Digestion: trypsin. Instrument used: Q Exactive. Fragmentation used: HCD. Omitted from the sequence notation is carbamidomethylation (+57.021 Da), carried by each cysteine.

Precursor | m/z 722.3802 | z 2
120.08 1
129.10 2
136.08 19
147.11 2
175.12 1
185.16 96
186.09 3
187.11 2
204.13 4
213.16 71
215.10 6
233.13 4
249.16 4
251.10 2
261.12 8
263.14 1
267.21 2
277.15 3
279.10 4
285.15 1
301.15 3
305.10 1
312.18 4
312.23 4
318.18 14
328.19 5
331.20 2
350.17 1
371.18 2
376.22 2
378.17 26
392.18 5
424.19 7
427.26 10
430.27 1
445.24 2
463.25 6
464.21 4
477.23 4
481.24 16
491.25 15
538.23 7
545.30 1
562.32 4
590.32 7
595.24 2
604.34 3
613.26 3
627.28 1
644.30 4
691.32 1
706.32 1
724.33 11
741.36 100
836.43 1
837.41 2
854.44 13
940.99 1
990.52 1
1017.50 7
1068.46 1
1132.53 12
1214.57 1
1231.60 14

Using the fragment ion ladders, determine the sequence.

The precursor is at m/z 722.3802, its charge is 2+, and its neutral mass is 1442.746 Da.

We read the y series from the C-terminus, starting from water plus a proton (19.018):
y1 147.11: +128.09 = K
y2 204.13: +57.02 = G
y3 318.18: +114.05 = N
y4 481.24: +163.06 = Y
y5 644.30: +163.06 = Y
y6 741.36: +97.06 = P
y7 854.44: +113.08 = L/I
y8 1017.50: +163.06 = Y
y9 1132.53: +115.03 = D
y10 1231.60: +99.07 = V
The gap from the last y ion to the whole peptide (MH+) is 212.15, which corresponds to a mass that would fit L/I + V

b-ion series, N-terminus onward, starting at 1.007 (a proton):
b2 213.16: +212.15 = a mass that would fit L/I + V
b3 312.23: +99.07 = V
b4 427.26: +115.03 = D
b5 590.32: +163.06 = Y

So far the sequence reads [gap 212.15]VDYLPYYNGK, with masses in place of the unread parts. Any L could be I.

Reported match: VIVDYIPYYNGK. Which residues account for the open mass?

- VI: calculated 212.152, observed 212.15
Peptide mass: 1442.745 Da (calculated).

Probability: 99%
Peak annotations: 129.10 -> y1-H2O, 136.08 -> imm. Y, 147.11 -> y1, 185.16 -> a2, 187.11 -> y2-NH3, 204.13 -> y2, 213.16 -> b2, 215.10 -> VD internal, 233.13 -> PY-CO internal, 249.16 -> YI-CO internal, 251.10 -> DY-CO internal, 261.12 -> PY internal, 277.15 -> YI internal, 279.10 -> DY internal, 301.15 -> y3-NH3, 312.23 -> b3, 318.18 -> y3, 328.19 -> IVD internal, 371.18 -> y6++, 378.17 -> VDY internal, 392.18 -> DYI internal, 424.19 -> PYY internal, 427.26 -> b4, 481.24 -> y4, 491.25 -> IVDY internal, 538.23 -> PYYN internal, 562.32 -> a5, 590.32 -> b5, 644.30 -> y5, 724.33 -> y6-NH3, 741.36 -> y6, 837.41 -> y7-NH3, 854.44 -> y7, 1017.50 -> y8, 1132.53 -> y9, 1214.57 -> y10-NH3, 1231.60 -> y10